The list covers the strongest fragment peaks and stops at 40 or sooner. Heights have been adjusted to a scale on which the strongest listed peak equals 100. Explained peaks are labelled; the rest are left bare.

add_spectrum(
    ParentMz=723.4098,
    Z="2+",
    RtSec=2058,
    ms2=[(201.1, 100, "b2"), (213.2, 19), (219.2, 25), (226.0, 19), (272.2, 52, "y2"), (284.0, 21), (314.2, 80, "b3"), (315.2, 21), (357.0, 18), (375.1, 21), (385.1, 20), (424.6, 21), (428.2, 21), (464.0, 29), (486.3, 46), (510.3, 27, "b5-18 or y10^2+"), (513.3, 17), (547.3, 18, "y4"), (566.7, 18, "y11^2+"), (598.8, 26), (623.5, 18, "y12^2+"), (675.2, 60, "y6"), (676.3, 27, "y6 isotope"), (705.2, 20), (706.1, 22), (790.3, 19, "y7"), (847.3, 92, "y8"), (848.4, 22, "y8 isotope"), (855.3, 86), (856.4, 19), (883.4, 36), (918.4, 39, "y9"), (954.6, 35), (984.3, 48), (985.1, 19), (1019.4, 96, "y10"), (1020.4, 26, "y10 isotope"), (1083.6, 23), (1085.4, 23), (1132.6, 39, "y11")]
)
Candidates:
1) TVIITAGN[Deamidated]GAFKPR (95%)
Modified residues: deamidation on N8; Chemical formula: C65H108N18O19; Calculated monoisotopic mass: 1444.8038 Da; Explained intensity: 53%; Bonds covered: 9 of 13; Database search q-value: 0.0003; From protein: Ferredoxin--NADP reductase 2 (yumC, O05268); Location: 114-127; Organism: Bacillus subtilis; Observed mass: 1444.805 Da; Order not fixed by the main ion series: T1-V2, G9-A10, F11-K12, P13-R14

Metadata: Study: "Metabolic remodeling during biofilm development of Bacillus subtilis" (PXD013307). Sample from Bacillus subtilis subsp. subtilis NCIB 3610 = ATCC 6051 = DSM 10. The peptides result from digestion with trypsin. Fragmented by HCD. Fragment tolerance: 0.5 m/z.